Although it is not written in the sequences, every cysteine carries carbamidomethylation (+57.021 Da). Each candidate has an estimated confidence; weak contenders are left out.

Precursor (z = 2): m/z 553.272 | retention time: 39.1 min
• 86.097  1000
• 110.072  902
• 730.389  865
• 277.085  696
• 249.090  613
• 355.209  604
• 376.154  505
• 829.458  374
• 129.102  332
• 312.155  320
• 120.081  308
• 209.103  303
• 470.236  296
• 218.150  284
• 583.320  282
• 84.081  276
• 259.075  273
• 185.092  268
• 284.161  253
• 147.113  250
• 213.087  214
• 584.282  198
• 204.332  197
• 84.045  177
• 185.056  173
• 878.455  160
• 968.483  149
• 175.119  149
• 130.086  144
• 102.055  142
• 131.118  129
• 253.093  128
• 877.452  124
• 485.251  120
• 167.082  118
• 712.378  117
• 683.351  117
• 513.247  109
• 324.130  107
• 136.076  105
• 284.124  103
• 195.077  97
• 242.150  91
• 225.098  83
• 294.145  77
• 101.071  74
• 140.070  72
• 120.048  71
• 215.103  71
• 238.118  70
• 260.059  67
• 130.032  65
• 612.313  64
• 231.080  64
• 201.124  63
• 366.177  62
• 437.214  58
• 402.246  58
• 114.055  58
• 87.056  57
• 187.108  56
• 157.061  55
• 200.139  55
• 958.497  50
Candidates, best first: {"M[Oxidation]EVFLDHAK": "very high, 99%"}
Mods: oxidation on M1
Elemental formula: C49H76N12O15S
Calculated mass: 1104.5274 Da
Bonds covered: 8 of 8
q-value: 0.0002
Fragment annotation: imm. E-H2O 84.045, imm. K-NH3 84.081, imm. L/I 86.097, imm. E 102.055, imm. H 110.072, a1 120.048, imm. F 120.081, y1-H2O 129.102, y1-NH3 130.086, y1 147.113, y2-H2O 200.139, y2-NH3 201.124, internal HA 209.103, b2-CH4SO 213.087, y2 218.150, internal DH-CO 225.098, a2 249.090, internal DH 253.093, b2-H2O 259.075, b2 277.085, b3-CH4SO 312.155, internal DHA 324.130, y3 355.209, internal LDH 366.177, b3 376.154, internal LDHA 437.214, y4 470.236, internal FLDH 513.247, y5 583.320, y6-H2O 712.378, y6 730.389, y7 829.458, y8 958.497

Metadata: Protease used: trypsin. Spectrometer: Q Exactive.